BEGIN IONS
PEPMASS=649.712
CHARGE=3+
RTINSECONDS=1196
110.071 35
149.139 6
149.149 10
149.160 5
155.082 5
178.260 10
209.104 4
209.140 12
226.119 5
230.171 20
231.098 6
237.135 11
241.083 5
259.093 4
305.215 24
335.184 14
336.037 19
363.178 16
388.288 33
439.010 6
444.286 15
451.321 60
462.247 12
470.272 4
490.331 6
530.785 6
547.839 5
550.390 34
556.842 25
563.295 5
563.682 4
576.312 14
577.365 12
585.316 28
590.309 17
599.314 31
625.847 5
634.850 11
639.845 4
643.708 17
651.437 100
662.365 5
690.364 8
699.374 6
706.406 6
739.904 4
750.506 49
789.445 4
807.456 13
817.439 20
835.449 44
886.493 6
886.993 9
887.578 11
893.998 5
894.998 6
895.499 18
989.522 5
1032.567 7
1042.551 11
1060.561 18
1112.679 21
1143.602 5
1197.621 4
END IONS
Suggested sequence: EESGK(tmtpro)PGAHVTVK(tmtpro), probability 0.99
Calculated monoisotopic mass: 1946.1082 Da
Bond coverage: 8 of 12
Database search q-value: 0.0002
Species: Mus musculus
Fragment annotation:
110.071 imm. H
155.082 internal PG
209.104 internal AH
209.140 internal HV-CO
226.119 internal PGA
231.098 a2
237.135 internal HV
241.083 b2-H2O
259.093 b2
305.215 cleaved tag
363.178 internal PGAH
444.286 y5++
451.321 y1
462.247 internal PGAHV
490.331 internal GK(tmtpro)
530.785 b8++
547.839 y8-H2O++
550.390 y2
556.842 y8++
563.295 internal PGAHVT
563.682 y11+++
577.365 internal SGK(tmtpro)
590.309 b9-H2O++
599.314 b9++
639.845 b10-H2O++
643.708 prec-H2O+++
651.437 y3
690.364 b11-H2O++
699.374 b11++
706.406 internal ESGK(tmtpro)
739.904 b12-H2O++
750.506 y4
807.456 a5
817.439 b5-H2O
835.449 b5
989.522 b7
1032.567 a8
1042.551 b8-H2O
1060.561 b8
1112.679 y8
1197.621 b9

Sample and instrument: Sample origin: Mus musculus. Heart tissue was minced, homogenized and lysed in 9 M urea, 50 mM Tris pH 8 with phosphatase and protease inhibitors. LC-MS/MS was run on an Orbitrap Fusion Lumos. Experimental condition: material: heart. The proteins underwent trypsin digestion. Spectra were acquired by HCD fragmentation; the instrument was Orbitrap Fusion Lumos.